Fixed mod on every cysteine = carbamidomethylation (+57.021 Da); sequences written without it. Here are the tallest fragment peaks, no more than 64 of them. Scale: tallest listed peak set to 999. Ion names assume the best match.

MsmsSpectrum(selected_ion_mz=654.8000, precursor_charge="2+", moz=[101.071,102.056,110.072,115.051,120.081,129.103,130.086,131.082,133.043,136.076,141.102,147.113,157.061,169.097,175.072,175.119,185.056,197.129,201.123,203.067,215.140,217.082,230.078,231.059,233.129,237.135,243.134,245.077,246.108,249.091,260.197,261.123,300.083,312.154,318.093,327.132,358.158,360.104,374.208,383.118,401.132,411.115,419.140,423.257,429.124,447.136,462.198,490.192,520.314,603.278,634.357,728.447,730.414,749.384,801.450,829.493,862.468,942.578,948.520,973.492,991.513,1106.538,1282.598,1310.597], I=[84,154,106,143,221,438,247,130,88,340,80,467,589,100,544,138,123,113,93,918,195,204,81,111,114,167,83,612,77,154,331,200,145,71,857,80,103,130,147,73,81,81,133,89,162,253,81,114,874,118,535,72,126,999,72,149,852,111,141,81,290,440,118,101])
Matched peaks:
- 147.113: y1+
- 260.197: y2+
- 423.257: y3+
- 520.314: y4+
- 634.357: y5+
- 749.384: y6+
- 862.468: y7+
- 991.513: y8+
- 1106.538: y9+
- 203.067: b2+
- 318.093: b3+
- 447.136: b4+
- 129.103: y1-H2O+
- 130.086: y1-NH3+
- 973.492: y8-H2O+
- 185.056: b2-H2O+
- 300.083: b3-H2O+
- 429.124: b4-H2O+
- 175.072: a2+
- 419.140: a4+
- 215.140: int EL-CO
- 217.082: int DE-CO
- 230.078: int DN
- 233.129: int PY-CO
- 243.134: int EL
- 245.077: int DE
- 261.123: int PY
- 327.132: int DNP
- 358.158: int DEL
- 360.104: int DDE
- 374.208: int PYL
- 490.192: int DNPY
- 102.056: immonium E
- 136.076: immonium Y
Peptide: SDDELDNPYLK (prob. 0.99)
Modified residues: none
Theoretical neutral mass: 1307.5881 Da
Precursor mass error: -2.0 ppm
Explained intensity: 75%
Neutral mass: 1307.585 Da
Order not fixed by the main ion series: S1-D2

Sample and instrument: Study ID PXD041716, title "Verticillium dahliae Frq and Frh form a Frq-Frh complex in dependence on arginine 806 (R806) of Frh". Sample from Verticillium dahliae JR2. Sample details: strain: JR2; material: mycelium; medium: simulated xylem medium; time: 2 days; extract: GFP pull-down eluate. Enzyme used for proteolysis: trypsin. Mass spectrometer: Q Exactive HF. Multiply charged fragments may be listed at their singly charged m/z, since the data were charge-deconvoluted.